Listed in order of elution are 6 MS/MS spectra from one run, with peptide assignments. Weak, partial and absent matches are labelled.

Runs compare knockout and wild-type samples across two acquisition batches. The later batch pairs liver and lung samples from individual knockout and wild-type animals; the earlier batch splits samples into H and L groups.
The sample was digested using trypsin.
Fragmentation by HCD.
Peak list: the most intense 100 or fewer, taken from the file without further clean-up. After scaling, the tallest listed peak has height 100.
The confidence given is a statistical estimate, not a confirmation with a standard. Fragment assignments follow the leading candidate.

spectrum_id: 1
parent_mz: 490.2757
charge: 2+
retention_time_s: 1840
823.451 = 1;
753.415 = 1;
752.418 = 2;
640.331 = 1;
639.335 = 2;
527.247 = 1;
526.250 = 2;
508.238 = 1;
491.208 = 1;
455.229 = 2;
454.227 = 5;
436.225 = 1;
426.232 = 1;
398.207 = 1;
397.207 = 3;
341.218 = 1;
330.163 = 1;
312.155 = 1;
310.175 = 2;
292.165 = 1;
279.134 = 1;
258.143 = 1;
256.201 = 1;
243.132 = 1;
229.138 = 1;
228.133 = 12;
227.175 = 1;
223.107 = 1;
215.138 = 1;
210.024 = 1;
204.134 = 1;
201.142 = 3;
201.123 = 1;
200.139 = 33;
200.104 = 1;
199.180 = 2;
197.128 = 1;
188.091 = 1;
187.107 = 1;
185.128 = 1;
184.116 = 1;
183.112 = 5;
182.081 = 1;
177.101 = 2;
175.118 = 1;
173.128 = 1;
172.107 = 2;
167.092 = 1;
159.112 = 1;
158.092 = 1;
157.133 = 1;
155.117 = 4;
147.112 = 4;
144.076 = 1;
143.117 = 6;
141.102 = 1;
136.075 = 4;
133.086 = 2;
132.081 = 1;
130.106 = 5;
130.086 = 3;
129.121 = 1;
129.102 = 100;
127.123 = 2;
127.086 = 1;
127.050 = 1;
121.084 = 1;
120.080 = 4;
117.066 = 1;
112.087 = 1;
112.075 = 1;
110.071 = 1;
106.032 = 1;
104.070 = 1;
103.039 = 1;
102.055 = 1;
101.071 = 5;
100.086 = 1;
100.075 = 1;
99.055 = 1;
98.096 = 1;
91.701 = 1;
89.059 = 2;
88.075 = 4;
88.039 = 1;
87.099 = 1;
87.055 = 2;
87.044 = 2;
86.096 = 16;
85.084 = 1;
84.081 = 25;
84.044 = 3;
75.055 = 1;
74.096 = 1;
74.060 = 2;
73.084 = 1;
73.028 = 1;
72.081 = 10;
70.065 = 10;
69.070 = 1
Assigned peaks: 147.112 [y1 +K]; 310.175 [y2 +Y]; 397.207 [y3 +S]; 526.250 [y4 +E]; 639.335 [y5 +I]; 752.418 [y6 +I]; 823.451 [y7 +A]; 228.133 [b2 +[Carbamidomethyl]-VA]; 341.218 [b3 +I]; 130.086 [y1-NH3]; 292.165 [y2-H2O]; 508.238 [y4-H2O]; 129.102 [a1]; 200.139 [a2]; 157.133 [internal-AI-CO]; 185.128 [internal-AI]; 199.180 [internal-II-CO]; 215.138 [internal-IE-CO]; 227.175 [internal-II]; 243.132 [internal-IE]; 312.155 [internal-IES-H2O]; 330.163 [internal-IES]; 72.081 [V immonium]; 84.044 [E-H2O immonium]; 84.081 [K-NH3 immonium]; 86.096 [L/I immonium]; 102.055 [E immonium]; 136.075 [Y immonium]; 73.084 [V immonium isotope]; 85.084 [K-NH3 immonium isotope]; 87.099 [L/I immonium isotope]; 130.106 [a1 isotope]; 201.142 [a2 isotope]; 229.138 [b2 isotope]; 398.207 [y3 isotope]; 753.415 [y6 isotope]
Sequence: [Carbamidomethyl]-VAIIESYK
Estimated confidence: 0.75

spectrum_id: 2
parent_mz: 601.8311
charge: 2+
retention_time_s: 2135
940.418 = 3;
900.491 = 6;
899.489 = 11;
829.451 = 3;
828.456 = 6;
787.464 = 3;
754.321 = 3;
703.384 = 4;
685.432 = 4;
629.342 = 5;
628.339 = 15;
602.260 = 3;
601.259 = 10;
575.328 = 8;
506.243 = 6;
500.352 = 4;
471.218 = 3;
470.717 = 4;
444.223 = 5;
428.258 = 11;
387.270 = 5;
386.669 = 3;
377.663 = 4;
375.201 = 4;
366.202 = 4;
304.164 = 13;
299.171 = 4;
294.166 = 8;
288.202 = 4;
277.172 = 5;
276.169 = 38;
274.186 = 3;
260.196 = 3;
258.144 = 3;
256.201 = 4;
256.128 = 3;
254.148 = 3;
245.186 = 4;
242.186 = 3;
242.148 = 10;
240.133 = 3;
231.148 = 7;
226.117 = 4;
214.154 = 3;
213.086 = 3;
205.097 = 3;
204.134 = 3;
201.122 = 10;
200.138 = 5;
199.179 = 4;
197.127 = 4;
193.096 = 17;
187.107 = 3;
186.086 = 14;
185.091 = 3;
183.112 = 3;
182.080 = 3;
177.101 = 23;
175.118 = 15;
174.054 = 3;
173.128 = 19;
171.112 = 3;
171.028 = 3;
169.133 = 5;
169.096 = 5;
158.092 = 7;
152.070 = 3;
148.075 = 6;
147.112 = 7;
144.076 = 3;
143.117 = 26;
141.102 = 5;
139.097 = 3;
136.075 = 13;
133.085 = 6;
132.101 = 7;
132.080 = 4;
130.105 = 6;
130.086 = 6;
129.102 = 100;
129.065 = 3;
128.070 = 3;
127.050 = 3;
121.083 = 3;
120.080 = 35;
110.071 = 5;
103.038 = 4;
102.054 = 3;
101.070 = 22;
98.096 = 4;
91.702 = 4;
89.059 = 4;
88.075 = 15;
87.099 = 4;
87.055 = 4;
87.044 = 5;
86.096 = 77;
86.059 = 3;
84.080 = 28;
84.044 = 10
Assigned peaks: none made
Sequence: unassigned

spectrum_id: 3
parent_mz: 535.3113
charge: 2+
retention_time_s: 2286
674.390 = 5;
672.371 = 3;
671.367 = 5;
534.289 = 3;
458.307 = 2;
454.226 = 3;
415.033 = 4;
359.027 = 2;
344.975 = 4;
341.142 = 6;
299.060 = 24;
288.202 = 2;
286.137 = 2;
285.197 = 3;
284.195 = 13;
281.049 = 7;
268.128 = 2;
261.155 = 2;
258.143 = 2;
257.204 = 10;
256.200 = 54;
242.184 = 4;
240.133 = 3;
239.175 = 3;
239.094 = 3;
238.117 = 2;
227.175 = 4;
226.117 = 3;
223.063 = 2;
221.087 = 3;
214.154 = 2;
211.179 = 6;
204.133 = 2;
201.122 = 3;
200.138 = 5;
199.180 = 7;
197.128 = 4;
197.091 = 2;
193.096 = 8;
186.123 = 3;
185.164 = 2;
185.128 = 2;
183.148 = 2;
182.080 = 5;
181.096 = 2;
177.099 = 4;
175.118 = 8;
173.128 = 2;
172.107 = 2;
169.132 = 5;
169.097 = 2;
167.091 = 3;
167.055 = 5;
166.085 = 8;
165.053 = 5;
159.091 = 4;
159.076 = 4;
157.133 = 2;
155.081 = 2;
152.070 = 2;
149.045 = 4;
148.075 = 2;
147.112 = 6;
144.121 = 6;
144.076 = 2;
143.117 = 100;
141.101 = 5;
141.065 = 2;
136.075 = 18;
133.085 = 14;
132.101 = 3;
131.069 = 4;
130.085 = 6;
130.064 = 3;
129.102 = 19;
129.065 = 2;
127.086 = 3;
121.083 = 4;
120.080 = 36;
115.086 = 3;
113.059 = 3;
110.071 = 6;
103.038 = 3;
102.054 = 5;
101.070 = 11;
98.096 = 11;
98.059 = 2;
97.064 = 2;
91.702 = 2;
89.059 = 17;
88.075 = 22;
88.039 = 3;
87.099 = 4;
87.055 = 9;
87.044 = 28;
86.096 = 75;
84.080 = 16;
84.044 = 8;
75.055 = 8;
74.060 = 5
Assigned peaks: none made
Sequence: no reliable match

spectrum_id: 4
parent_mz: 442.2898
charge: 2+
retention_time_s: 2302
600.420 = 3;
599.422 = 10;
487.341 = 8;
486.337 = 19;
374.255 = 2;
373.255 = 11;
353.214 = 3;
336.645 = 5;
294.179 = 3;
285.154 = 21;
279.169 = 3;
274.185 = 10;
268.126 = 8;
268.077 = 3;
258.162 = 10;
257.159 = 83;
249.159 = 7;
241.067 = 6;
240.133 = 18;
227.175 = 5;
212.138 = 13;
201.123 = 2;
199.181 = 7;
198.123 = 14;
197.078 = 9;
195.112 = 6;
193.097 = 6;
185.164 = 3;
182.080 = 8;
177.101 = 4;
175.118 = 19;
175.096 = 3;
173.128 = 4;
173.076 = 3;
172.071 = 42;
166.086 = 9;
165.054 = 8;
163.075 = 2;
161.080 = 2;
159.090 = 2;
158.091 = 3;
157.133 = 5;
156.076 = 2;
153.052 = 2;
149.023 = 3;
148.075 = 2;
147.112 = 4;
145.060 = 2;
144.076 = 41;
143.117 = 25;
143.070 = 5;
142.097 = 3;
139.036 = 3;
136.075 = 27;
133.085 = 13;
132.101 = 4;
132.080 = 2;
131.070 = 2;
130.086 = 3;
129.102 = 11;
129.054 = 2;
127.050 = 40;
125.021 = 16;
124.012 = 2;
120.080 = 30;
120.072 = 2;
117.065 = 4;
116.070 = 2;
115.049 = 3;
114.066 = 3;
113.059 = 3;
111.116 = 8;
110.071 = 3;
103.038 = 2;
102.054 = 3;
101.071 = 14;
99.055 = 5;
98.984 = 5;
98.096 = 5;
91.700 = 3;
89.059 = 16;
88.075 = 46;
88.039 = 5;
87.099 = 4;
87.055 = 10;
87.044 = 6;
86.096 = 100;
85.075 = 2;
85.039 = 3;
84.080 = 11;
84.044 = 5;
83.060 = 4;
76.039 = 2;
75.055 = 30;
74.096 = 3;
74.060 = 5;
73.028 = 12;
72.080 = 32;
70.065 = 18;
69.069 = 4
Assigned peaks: 175.118 [y1 +R]; 274.185 [y2 +V]; 373.255 [y3 +V]; 486.337 [y4 +L]; 599.422 [y5 +I]; 172.071 [b1 +[Carbamidomethyl]-N]; 285.154 [b2 +L]; 158.091 [y1-NH3]; 268.126 [b2-NH3]; 144.076 [a1]; 257.159 [a2]; 72.080 [V immonium]; 86.096 [L/I immonium]; 87.055 [N immonium]; 87.099 [L/I immonium isotope]; 173.076 [b1 isotope]; 258.162 [a2 isotope]; 374.255 [y3 isotope]; 487.341 [y4 isotope]; 600.420 [y5 isotope]
Sequence: [Carbamidomethyl]-NLILVVR
Estimated confidence: 0.90
Modified residues: carbamidomethylation on the N-terminus
Elemental formula: C40H74N12O10
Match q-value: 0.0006
Residues the ladder does not order: none

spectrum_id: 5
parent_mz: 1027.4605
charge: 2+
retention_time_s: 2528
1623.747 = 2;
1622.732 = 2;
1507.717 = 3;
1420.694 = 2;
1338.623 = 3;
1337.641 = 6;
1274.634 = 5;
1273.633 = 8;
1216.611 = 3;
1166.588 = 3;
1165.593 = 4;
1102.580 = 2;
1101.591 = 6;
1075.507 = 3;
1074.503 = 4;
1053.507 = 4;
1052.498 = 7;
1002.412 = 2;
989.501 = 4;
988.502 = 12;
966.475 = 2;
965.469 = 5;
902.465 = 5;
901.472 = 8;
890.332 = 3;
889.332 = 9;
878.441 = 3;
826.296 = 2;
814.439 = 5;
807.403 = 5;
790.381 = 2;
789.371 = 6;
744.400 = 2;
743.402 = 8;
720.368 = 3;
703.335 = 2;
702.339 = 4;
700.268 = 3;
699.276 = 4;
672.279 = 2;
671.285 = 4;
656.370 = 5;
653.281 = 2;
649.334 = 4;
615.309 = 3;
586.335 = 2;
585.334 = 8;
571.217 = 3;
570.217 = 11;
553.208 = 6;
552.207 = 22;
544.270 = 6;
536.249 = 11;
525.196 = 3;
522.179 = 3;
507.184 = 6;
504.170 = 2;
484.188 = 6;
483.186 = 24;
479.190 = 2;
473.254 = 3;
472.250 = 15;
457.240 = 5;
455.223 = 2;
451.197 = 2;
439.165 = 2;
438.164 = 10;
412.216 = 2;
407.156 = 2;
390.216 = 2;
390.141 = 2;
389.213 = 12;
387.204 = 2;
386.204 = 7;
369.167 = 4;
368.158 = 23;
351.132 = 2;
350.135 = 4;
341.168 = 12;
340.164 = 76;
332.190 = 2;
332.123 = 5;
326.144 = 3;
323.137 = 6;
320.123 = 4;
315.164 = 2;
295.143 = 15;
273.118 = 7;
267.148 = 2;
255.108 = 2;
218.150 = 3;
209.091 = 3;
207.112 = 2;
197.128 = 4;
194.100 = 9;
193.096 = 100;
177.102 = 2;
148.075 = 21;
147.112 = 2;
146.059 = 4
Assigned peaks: 147.112 [y1 +K]; 218.150 [y2 +A]; 332.190 [y3 +N]; 389.213 [y4 +G]; 536.249 [y5 +M[Oxidation]]; 649.334 [y6 +I]; 720.368 [y7 +A]; 807.403 [y8 +S]; 878.441 [y9 +A]; 965.469 [y10 +S]; 1052.498 [y11 +S]; 1165.593 [y12 +L]; 1337.641 [y14 +GD]; 368.158 [b2 +[Carbamidomethyl]-YF]; 483.186 [b3 +D]; 570.217 [b4 +S]; 889.332 [b7 +FGD]; 1002.412 [b8 +L]; 315.164 [y3-NH3]; 472.250 [y5-CH4SO]; 585.334 [y6-CH4SO]; 656.370 [y7-CH4SO]; 743.402 [y8-CH4SO]; 814.439 [y9-CH4SO]; 901.472 [y10-CH4SO]; 988.502 [y11-CH4SO]; 1101.591 [y12-CH4SO]; 1216.611 [y13-CH4SO]; 1273.633 [y14-CH4SO]; 1420.694 [y15-CH4SO]; 552.207 [b4-H2O]; 699.276 [b5-H2O]; 193.096 [a1]; 340.164 [a2]; 320.123 [internal-FGD]; 332.123 [internal-FDS-H2O]; 350.135 [internal-FDS]; 390.141 [internal-M[Oxidation]GNA]; 407.156 [internal-DSFG]; 194.100 [a1 isotope]; 341.168 [a2 isotope]; 390.216 [y4 isotope]; 473.254 [y5-CH4SO isotope]; 484.188 [b3 isotope]; 553.208 [b4-H2O isotope]; 571.217 [b4 isotope]; 586.335 [y6-CH4SO isotope]; 744.400 [y8-CH4SO isotope]; 890.332 [b7 isotope]; 966.475 [y10 isotope]; 989.501 [y11-CH4SO isotope]; 1053.507 [y11 isotope]; 1166.588 [y12 isotope]; 1274.634 [y14-CH4SO isotope]
Sequence: [Carbamidomethyl]-YFDSFGDLSSASAIM[Oxidation]GNAK
Estimated confidence: 0.75

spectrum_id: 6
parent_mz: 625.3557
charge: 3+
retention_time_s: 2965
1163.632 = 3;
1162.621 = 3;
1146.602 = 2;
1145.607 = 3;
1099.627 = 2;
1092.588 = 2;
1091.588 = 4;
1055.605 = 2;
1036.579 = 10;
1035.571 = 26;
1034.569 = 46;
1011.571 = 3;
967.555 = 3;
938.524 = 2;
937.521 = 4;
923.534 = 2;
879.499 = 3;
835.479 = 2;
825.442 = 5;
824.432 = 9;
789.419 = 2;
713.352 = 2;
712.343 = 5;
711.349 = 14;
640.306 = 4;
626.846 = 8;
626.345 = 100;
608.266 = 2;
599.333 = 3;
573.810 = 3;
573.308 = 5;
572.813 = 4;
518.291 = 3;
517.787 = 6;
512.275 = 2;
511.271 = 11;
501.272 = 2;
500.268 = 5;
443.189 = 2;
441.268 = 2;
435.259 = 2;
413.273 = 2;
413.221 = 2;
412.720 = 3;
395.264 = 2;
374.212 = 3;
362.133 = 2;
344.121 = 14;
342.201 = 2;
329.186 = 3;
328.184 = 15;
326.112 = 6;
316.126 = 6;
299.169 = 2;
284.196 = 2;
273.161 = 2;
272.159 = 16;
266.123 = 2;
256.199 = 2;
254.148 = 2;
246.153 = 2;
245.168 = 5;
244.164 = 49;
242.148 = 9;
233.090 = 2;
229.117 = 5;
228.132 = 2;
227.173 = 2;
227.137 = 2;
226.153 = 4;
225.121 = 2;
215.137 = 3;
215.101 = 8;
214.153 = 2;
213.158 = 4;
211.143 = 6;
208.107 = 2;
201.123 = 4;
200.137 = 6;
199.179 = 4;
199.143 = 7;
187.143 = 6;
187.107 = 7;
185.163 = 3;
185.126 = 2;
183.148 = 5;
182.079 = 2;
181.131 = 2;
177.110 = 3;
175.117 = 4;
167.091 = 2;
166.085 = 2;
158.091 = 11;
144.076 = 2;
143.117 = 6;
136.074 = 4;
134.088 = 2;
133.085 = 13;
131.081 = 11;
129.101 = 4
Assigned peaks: 175.117 [y1 +R]; 246.153 [y2 +A]; 374.212 [y3 +Q]; 511.271 [y4 +H]; 640.306 [y5 +E]; 711.349 [y6 +A]; 824.432 [y7 +I]; 412.720 [y7++]; 1034.569 [y9 +PL]; 517.787 [y9++]; 1162.621 [y10 +Q]; 272.159 [b2 +[Carbamidomethyl]-TL]; 500.268 [b4 +ID]; 599.333 [b5 +V]; 937.521 [b8 +LQP]; 158.091 [y1-NH3]; 1145.607 [y10-NH3]; 572.813 [y10-H2O++]; 573.308 [y10-NH3++]; 254.148 [b2-H2O]; 131.081 [a1]; 244.164 [a2]; 183.148 [internal-PL-CO]; 185.126 [internal-IA]; 185.163 [internal-VL-CO]; 187.107 [internal-DV-CO]; 199.179 [internal-LI-CO]; 201.123 [internal-ID-CO]; 211.143 [internal-PL]; 213.158 [internal-VL]; 214.153 [internal-LQ-CO]; 215.101 [internal-DV]; 227.173 [internal-LI]; 229.117 [internal-ID]; 242.148 [internal-LQ]; 266.123 [internal-HQ]; 328.184 [internal-IDV]; 342.201 [internal-LID]; 395.264 [internal-PLIA]; 441.268 [internal-LIDV]; 245.168 [a2 isotope]; 273.161 [b2 isotope]; 329.186 [internal-IDV isotope]; 413.221 [y7++ isotope]; 501.272 [b4 isotope]; 512.275 [y4 isotope]; 518.291 [y9++ isotope]; 573.810 [y10-NH3++ isotope]; 825.442 [y7 isotope]; 938.524 [b8 isotope]; 1035.571 [y9 isotope]; 1036.579 [y9 2nd isotope]; 1146.602 [y10-NH3 isotope]; 1163.632 [y10 isotope]
Sequence: [Carbamidomethyl]-TLIDVLQPLIAEHQAR
Estimated confidence: 0.70